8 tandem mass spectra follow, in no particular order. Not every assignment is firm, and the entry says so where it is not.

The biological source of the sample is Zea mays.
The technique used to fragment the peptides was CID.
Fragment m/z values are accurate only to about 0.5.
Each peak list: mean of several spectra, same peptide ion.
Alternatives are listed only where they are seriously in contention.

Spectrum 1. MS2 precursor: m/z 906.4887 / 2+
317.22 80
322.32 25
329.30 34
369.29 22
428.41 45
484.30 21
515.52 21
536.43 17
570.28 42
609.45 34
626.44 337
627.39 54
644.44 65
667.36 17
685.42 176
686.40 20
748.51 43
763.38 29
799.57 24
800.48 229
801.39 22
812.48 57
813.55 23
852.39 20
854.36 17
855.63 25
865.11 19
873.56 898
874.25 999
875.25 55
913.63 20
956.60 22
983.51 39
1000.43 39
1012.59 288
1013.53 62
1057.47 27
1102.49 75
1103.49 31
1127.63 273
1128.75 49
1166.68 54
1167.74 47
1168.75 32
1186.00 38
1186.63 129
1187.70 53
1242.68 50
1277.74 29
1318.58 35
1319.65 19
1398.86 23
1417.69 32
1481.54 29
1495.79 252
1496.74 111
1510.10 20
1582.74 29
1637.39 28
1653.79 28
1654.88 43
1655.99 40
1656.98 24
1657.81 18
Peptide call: [+229.1629]-SPGVDDVTGEPLIQR
Reliability: 0.99
Intensity explained: 45%
Interpreted peaks: y5 626.44, y7 812.48, y8 913.63, y9 1012.59, y10 1127.63, y11 1242.68, y13 1398.86, y14 1495.79, y14^2+ 748.51, b1 317.22, b4 570.28, b5 685.42, b6 800.48, b8 1000.43, b9 1057.47, b10 1186.63, y5-NH3 609.45, b5-H2O 667.36, y5 isotope 627.39, b5 isotope 686.40, b6 isotope 801.39, y7 isotope 813.55, y9 isotope 1013.53, y10 isotope 1128.75, b10 isotope 1187.70, y14 isotope 1496.74

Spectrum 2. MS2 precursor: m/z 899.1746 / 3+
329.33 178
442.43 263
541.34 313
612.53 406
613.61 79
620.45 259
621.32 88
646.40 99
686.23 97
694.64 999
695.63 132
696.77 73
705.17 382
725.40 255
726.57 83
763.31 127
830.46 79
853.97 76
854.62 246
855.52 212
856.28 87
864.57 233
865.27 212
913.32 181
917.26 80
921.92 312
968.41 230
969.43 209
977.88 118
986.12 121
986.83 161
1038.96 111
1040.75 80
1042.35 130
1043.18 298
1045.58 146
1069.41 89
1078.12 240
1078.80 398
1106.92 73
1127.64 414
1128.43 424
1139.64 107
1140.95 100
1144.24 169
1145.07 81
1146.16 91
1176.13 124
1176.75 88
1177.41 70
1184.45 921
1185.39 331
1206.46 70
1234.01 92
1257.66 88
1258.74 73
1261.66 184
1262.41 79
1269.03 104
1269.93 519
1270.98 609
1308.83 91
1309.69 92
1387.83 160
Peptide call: [+229.1629]-VIVAIENPQDIIVQSARPYGQR
Reliability: 0.90
Intensity explained: 49%
Interpreted peaks: y5 620.45, y12 1387.83, y12^2+ 694.64, y15^2+ 864.57, y16^2+ 921.92, y17^2+ 986.12, y20^2+ 1127.64, y21^2+ 1184.45, b1 329.33, b2 442.43, b3 541.34, b4 612.53, b5 725.40, b6 854.62, b10 1308.83, b17^2+ 1038.96, b21^2+ 1261.66, y7-NH3 830.46, y9-NH3 1045.58, b9-NH3 1176.75, y19^2+ or b18-H2O^2+ 1078.12, b4 isotope 613.61, y5 isotope 621.32, b5 isotope 726.57, b10 isotope 1309.69

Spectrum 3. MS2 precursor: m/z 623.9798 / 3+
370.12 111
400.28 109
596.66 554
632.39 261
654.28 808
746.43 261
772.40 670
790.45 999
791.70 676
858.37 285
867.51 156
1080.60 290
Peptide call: [+229.1629]-M[+15.9949]SQM[+15.9949]DILTGSAGEIR
Reliability: 0.60
Interpreted peaks: y6 632.39, y8 790.45, b4^2+ 370.12, b7 1080.60, y3-NH3 400.28, b10-H2O^2+ 654.28

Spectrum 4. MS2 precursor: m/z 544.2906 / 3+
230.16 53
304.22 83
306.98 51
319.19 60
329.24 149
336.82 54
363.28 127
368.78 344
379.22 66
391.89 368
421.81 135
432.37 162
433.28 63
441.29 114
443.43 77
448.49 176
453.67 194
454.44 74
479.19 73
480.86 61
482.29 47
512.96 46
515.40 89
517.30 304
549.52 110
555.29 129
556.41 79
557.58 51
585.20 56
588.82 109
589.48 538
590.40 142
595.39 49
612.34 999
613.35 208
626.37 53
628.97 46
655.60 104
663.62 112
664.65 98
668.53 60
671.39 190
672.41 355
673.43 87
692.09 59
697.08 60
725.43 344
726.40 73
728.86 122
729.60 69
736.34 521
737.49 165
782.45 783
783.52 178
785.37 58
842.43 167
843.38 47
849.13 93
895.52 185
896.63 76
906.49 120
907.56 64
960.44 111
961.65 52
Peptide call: [+229.1629]-VPYM[+15.9949]IGLGNHER
Reliability: 0.99
Intensity explained: 64%
Interpreted peaks: y2 304.22, y3 441.29, y4 555.29, y5 612.34, y6 725.43, y6^2+ 363.28, y7 782.45, y7^2+ 391.89, y8 895.52, y8^2+ 448.49, b1 329.24, b3 589.48, b4 736.34, b4^2+ 368.78, b6 906.49, b6^2+ 453.67, b11^2+ 728.86, b10-H2O^2+ 655.60, b3 isotope 590.40, y5 isotope 613.35, y6 isotope 726.40, b4 isotope 737.49, y7 isotope 783.52, y8 isotope 896.63, b6 isotope 907.56

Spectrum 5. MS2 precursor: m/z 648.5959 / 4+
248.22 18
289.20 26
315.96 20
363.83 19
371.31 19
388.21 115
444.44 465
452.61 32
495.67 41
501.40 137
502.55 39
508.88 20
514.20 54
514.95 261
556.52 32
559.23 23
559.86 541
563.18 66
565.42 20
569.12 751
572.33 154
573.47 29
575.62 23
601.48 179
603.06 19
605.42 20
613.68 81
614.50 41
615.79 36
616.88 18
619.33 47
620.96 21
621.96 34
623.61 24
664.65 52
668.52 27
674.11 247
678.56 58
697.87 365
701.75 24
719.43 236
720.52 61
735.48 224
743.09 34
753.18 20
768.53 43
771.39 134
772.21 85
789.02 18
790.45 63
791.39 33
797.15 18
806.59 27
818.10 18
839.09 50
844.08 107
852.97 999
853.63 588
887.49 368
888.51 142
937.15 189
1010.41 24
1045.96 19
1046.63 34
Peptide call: [+229.1629]-HSNSVK[+229.1629]DEEGYPAFALVNR
Reliability: 0.99
Intensity explained: 67%
Interpreted peaks: y2 289.20, y3 388.21, y4 501.40, y5 572.33, y6 719.43, y7 790.45, y8 887.49, y8^2+ 444.44, b6^2+ 556.52, b10^2+ 771.39, b10^3+ 514.95, b11^2+ 852.97, b11^3+ 569.12, b12^3+ 601.48, b13^2+ 937.15, b14^2+ 1010.41, b15^3+ 697.87, b16^3+ 735.48, b11-H2O^2+ 844.08, y14^3+ or b7^2+ 613.68, y4 isotope 502.55, y5 isotope 573.47, y6 isotope 720.52, y7 isotope 791.39, y8 isotope 888.51

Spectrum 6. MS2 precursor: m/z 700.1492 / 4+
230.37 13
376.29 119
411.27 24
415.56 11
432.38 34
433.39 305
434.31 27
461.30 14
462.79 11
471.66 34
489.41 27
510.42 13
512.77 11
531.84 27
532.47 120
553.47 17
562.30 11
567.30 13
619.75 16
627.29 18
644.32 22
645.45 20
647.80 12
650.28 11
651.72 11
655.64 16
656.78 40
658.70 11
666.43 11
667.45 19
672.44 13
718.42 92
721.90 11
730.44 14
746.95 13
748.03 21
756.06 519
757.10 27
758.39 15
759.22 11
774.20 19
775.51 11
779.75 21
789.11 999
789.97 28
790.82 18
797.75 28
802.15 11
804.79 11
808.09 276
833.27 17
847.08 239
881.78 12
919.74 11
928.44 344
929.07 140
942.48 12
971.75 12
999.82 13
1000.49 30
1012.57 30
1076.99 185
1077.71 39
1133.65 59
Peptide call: [+229.1629]-TLTAVHDGILEDVVYPAEIVGK[+229.1629]
Reliability: 0.90
Intensity explained: 34%
Interpreted peaks: y1 376.29, y2 433.39, y3 532.47, b12^2+ 748.03, b13^2+ 797.75, b14^2+ 847.08, b15^2+ 928.44, b17^2+ 1012.57, b18^2+ 1076.99, b19^2+ 1133.65, y2 isotope 434.31

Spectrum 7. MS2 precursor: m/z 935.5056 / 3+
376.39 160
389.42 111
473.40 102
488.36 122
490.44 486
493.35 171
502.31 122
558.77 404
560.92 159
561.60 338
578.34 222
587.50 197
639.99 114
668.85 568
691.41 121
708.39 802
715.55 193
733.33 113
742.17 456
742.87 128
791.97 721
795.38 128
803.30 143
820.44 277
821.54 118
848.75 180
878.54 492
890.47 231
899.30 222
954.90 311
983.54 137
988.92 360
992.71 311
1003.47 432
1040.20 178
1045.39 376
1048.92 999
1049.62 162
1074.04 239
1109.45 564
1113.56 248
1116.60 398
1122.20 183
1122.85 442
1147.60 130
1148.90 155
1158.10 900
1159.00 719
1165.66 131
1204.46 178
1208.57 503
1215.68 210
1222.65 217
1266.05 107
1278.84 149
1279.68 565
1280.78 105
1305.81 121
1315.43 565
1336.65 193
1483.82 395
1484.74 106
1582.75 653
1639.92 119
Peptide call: [+229.1629]-AYNPQSLLYGFVGGTEGLFANK[+229.1629]
Reliability: 0.99
Intensity explained: 62%
Interpreted peaks: y1 376.39, y2 490.44, y3 561.60, y4 708.39, y6 878.54, y9 1165.66, y10 1222.65, b3 578.34, b5 803.30, b6 890.47, b7 1003.47, b7^2+ 502.31, b8 1116.60, b9 1279.68, b10 1336.65, b11 1483.82, b11^2+ 742.17, b12 1582.75, b12^2+ 791.97, b13 1639.92, b13^2+ 820.44, b14^2+ 848.75, b15^2+ 899.30, b17^2+ 992.71, b18^2+ 1048.92, b19^2+ 1122.85, b20^2+ 1158.10, y4-NH3 691.41, y9-H2O 1147.60, b11-H2O^2+ 733.33, b16-H2O^2+ 954.90, b17-H2O^2+ 983.54, b18-H2O^2+ 1040.20, b9 isotope 1280.78, b11 isotope 1484.74

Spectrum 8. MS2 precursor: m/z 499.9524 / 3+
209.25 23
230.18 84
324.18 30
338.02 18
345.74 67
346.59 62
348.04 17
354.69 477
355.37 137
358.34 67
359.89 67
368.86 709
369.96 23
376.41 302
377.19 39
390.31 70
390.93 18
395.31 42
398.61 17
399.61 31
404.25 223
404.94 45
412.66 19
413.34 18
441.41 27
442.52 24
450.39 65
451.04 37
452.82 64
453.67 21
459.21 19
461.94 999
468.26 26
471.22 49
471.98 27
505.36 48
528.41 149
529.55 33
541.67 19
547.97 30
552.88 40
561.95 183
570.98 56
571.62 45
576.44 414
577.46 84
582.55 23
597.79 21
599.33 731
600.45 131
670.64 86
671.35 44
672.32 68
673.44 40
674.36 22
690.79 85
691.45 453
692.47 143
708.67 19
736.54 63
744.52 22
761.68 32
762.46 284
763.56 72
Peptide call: [+229.1629]-QIGAHADAEK[+229.1629]
Reliability: 0.99
Intensity explained: 69%
Interpreted peaks: y1 376.41, y2 505.36, y3 576.44, y4 691.45, y5 762.46, y6^2+ 450.39, y9^2+ 570.98, b3 528.41, b4 599.33, b5 736.54, b5^2+ 368.86, b6^2+ 404.25, b7^2+ 461.94, b9^2+ or y9-H2O^2+ 561.95, b3 isotope 529.55, y3 isotope 577.46, b4 isotope 600.45, y4 isotope 692.47, y5 isotope 763.56